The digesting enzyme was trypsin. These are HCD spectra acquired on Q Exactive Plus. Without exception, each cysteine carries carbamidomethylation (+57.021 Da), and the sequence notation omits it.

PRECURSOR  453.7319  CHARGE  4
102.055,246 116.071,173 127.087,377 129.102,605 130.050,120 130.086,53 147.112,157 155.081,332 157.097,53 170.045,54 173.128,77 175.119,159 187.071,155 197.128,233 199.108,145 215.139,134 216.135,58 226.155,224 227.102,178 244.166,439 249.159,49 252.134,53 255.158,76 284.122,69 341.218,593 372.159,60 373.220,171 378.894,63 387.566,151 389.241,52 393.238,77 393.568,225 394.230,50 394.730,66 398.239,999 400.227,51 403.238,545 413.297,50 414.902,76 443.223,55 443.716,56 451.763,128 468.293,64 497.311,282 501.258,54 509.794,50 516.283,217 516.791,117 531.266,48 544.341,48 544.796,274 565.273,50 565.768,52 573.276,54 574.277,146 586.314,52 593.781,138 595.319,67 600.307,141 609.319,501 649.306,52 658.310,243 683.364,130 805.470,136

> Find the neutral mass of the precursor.
1810.898 Da, which is the difference m/z − 1.00728 multiplied by 4.

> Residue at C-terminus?
That is lysine (K).

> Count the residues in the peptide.
Number of residues: 16.

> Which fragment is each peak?
147.112 y_1, 244.166 y_2, 341.218 y_3, 398.239 y_4, 497.311 y_5, 249.159 y_5 2+, 683.364 y_7, 413.297 b_3, 565.273 b_9 2+, 593.781 b_10 2+, 658.310 b_11 2+, 129.102 y_1-H2O, 130.086 y_1-NH3, 226.155 y_2-H2O, 609.319 y_6-NH3, 805.470 b_7-H3PO4, 403.238 b_7-H3PO4 2+, 443.223 b_7-H2O 2+, 443.716 b_7-NH3 2+, 451.763 b_8-H3PO4 2+, 516.283 b_9-H3PO4 2+, 544.796 b_10-H3PO4 2+, 649.306 b_11-H2O 2+, 127.087 int(GP-CO), 155.081 int(GP), 157.097 int(VG), 187.071 int(EG), 199.108 int(PE-CO), 227.102 int(PE), 252.134 int(GPP), 284.122 int(PEG), 102.055 imm E

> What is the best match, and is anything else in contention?
KRKPS[+79.9663]PEPEGEVGPPK
Confidence: firm

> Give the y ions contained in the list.
y1, y2, y3, y4, y5 and y7.

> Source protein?
Interferon regulatory factor 2-binding protein 2 (IRF2BP2, Q7Z5L9), residues 356 to 371.

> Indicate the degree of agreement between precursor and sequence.
Since the calculated m/z is 453.7317, the error works out to +0.3 ppm.